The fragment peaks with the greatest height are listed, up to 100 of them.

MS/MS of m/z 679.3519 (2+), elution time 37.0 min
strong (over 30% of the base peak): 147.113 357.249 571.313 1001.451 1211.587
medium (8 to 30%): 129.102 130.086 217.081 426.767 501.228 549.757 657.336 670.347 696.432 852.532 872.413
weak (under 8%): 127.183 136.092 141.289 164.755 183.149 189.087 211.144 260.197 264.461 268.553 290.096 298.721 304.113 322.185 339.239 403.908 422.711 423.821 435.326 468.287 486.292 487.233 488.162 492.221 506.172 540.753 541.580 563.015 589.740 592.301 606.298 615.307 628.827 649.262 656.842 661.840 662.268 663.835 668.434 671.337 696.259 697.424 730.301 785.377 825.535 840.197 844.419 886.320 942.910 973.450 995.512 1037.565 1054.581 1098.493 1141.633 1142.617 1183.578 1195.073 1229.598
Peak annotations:
y1 +K: 147.113
y2 +L: 260.197
y3 +P: 357.249
y4 +E: 486.292
y6 +PI: 696.432
y7 +R: 852.532
y7(2+): 426.767
y9 +SD: 1054.581
y10 +S: 1141.633
y10(2+): 571.313
y11(2+) +D: 628.827
b2 +TD: 217.081
b3 +S: 304.113
b5 +SD: 506.172
b6 +R: 662.268
b8 +PI: 872.413
b9 +E: 1001.451
b9(2+): 501.228
b10 +P: 1098.493
b10(2+): 549.757
b11 +L: 1211.587
b11(2+): 606.298
y1-18: 129.102
y1-17: 130.086
y3-18: 339.239
y4-18: 468.287
y9-17: 1037.565
b5-18: 488.162
b9-18(2+): 492.221
b10-18(2+): 540.753
a2: 189.087
a8: 844.419
a9: 973.450
parent-18(2+): 670.347
internal PI-28: 183.149
internal PI: 211.144
internal DSS: 290.096
Match: TDSSDRPIEPLK, probability 99%
Formula: C57H96N16O22; Precursor error: +0.5 ppm; Explained intensity: 86%; Bonds covered: 9 of 11; Protein's organism: Schizosaccharomyces pombe; Measured neutral mass: 1356.689 Da; Stretches of unproven order: S4-D5, P7-I8

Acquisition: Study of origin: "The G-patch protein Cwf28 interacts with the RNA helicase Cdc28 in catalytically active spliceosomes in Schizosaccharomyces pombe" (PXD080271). Derived from Schizosaccharomyces pombe. Sample details: strain: h- cwf28-TAP::KanMX4; genotype: Cwf28 C-terminally TAP-tagged; material: tandem affinity purification eluate from cells; treatment: bait: Cwf28-TAP; medium: YE + 5S, 32 °C; extract: tandem affinity purification, tryptic digest. Proteins were cut into peptides with trypsin. MS instrument: LTQ Orbitrap Elite | fragmentation: HCD.